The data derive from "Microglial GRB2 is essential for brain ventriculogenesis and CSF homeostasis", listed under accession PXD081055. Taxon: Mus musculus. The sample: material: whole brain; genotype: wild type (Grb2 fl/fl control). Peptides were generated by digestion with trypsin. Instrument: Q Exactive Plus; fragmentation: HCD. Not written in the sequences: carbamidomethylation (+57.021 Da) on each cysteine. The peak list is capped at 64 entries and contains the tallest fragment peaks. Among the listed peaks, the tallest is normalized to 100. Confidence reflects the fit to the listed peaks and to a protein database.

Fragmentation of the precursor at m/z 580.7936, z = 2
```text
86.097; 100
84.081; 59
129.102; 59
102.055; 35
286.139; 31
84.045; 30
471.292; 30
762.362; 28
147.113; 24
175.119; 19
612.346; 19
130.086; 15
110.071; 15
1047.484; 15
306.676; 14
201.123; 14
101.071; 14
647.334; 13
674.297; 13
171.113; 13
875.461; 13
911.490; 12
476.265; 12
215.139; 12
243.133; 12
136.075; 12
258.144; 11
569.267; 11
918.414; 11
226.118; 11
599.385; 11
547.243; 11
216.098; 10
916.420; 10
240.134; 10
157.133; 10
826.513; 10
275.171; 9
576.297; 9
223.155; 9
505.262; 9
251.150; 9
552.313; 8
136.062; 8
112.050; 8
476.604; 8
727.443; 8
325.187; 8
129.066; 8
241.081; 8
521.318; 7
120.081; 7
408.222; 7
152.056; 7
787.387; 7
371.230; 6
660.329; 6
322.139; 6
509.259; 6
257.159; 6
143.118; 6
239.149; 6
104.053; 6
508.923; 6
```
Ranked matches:
1) LGDIDAATEQK | almost certain
PTMs: none; Calculated monoisotopic mass: 1159.5721 Da; Precursor error: +0.5 ppm; Share of listed intensity explained: 51%; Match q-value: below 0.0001; Protein match: Oxysterol-binding protein-related protein 10 (Osbpl10, S4R1M9); Organism: Mus musculus; Neutral mass: 1159.573 Da
Annotation:
```text
86.097; 100 "immonium L/I"
84.081; 59 "immonium K-NH3"
129.102; 59 "y1-H2O+"
102.055; 35 "immonium E"
286.139; 31 "b3+"
84.045; 30 "immonium E-H2O"
471.292; 30 "unknown"
762.362; 28 "y7+"
147.113; 24 "y1+"
175.119; 19 "unknown"
612.346; 19 "unknown"
130.086; 15 "y1-NH3+"
110.071; 15 "unknown"
1047.484; 15 "y10+"
306.676; 14 "unknown"
201.123; 14 "unknown"
101.071; 14 "immonium Q"
647.334; 13 "y6+"
674.297; 13 "unknown"
171.113; 13 "b2+"
875.461; 13 "unknown"
911.490; 12 "unknown"
476.265; 12 "unknown"
215.139; 12 "unknown"
243.133; 12 "unknown"
136.075; 12 "unknown"
258.144; 11 "a3+"
569.267; 11 "unknown"
918.414; 11 "unknown"
226.118; 11 "unknown"
599.385; 11 "unknown"
547.243; 11 "unknown"
216.098; 10 "unknown"
916.420; 10 "unknown"
240.134; 10 "unknown"
157.133; 10 "unknown"
826.513; 10 "unknown"
275.171; 9 "y2+"
576.297; 9 "y5+"
223.155; 9 "unknown"
505.262; 9 "y4+"
251.150; 9 "unknown"
552.313; 8 "unknown"
136.062; 8 "unknown"
112.050; 8 "unknown"
476.604; 8 "unknown"
727.443; 8 "unknown"
325.187; 8 "unknown"
129.066; 8 "unknown"
241.081; 8 "unknown"
521.318; 7 "unknown"
120.081; 7 "unknown"
408.222; 7 "unknown"
152.056; 7 "unknown"
787.387; 7 "unknown"
371.230; 6 "unknown"
660.329; 6 "unknown"
322.139; 6 "unknown"
509.259; 6 "unknown"
257.159; 6 "y2-H2O+"
143.118; 6 "a2+"
239.149; 6 "unknown"
104.053; 6 "unknown"
508.923; 6 "unknown"
```
Looks chimeric with: KAESEELEVQKPQVK, 3+, precursor 581.32. Ions: y4+ 471.29, y5+ 599.39, b6+ 674.30, y6+ 727.44, b7+ 787.39, y7+ 826.51, b8+ 916.42